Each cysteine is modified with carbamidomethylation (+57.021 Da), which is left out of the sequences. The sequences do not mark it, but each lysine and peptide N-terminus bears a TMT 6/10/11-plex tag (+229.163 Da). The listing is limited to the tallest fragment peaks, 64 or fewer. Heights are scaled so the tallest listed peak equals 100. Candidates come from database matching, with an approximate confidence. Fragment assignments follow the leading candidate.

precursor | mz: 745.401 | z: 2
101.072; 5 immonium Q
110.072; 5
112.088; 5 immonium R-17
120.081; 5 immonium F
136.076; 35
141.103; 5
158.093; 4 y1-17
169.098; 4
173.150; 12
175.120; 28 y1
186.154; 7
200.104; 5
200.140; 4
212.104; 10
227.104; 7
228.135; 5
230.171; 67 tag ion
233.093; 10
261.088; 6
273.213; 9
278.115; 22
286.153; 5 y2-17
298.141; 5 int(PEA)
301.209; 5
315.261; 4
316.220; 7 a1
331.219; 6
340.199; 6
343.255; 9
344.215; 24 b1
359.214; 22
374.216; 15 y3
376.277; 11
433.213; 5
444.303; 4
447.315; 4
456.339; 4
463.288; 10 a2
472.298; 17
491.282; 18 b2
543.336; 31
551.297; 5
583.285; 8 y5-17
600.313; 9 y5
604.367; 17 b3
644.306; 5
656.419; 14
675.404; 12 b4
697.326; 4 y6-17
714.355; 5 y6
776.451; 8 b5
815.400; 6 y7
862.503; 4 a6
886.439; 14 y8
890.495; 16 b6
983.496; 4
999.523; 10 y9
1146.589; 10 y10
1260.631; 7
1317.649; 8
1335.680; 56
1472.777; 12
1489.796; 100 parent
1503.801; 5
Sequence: NFLATNPEAQR - 99%
Molecular formula: C62[13C]4H105N18[15N]O20
Monoisotopic mass: 1488.7888 Da
Bond coverage: 8 of 10
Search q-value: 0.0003
Species: Cupriavidus necator
Observed mass: 1488.787 Da
Cleavage: one end was not made by the enzyme
Order taken from the database: P7-E8, A9-Q10

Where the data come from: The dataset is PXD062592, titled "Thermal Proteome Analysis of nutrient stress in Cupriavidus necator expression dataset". This sample is of Cupriavidus necator H16 origin. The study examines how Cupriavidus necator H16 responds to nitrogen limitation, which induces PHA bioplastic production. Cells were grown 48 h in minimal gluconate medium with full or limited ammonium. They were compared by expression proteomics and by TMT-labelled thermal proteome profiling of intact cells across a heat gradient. The sample: strain: H16; material: cells. Proteins were cut into peptides with trypsin. Instrument | Q Exactive. Fragment m/z values are singly charged equivalents where a charge could be assigned, and as recorded otherwise.